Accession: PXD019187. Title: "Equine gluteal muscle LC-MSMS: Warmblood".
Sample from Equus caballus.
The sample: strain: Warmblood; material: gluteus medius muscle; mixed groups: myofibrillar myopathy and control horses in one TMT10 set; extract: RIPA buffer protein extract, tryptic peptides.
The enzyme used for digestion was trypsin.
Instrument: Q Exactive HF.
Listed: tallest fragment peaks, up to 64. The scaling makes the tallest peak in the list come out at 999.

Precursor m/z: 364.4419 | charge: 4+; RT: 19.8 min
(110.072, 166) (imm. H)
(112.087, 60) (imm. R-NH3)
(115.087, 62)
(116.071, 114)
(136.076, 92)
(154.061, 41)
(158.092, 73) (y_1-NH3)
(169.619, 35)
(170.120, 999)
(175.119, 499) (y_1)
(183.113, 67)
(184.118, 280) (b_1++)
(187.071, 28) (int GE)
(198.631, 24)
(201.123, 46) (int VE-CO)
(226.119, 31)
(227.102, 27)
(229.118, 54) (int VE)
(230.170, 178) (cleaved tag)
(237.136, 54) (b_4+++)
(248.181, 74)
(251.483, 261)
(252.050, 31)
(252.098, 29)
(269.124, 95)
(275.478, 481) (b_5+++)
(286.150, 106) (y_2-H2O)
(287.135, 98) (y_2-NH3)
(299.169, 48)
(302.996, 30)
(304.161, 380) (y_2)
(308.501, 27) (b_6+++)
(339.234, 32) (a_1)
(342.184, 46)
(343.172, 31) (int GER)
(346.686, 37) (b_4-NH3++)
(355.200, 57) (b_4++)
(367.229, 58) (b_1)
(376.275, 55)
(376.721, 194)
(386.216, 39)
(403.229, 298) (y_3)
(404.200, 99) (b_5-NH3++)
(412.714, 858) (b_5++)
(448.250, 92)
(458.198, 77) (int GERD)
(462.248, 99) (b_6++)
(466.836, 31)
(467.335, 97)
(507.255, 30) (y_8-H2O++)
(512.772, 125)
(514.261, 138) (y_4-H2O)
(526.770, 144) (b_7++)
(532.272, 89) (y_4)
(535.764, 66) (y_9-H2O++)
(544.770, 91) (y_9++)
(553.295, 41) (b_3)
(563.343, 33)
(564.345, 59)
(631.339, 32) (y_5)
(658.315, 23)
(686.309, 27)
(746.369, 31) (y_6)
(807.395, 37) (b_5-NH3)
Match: [+229.1629]-HGERDVEVER
Match probability: 0.99
Modifications: a TMT 6/10/11-plex tag on the N-terminus
Formula: C57[13C]4H100N19[15N]O21
Theoretical neutral mass: 1453.7476 Da
Intensity explained: 63%
Backbone bonds with an ion: 8 of 9
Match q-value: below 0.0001
Measured neutral mass: 1453.738 Da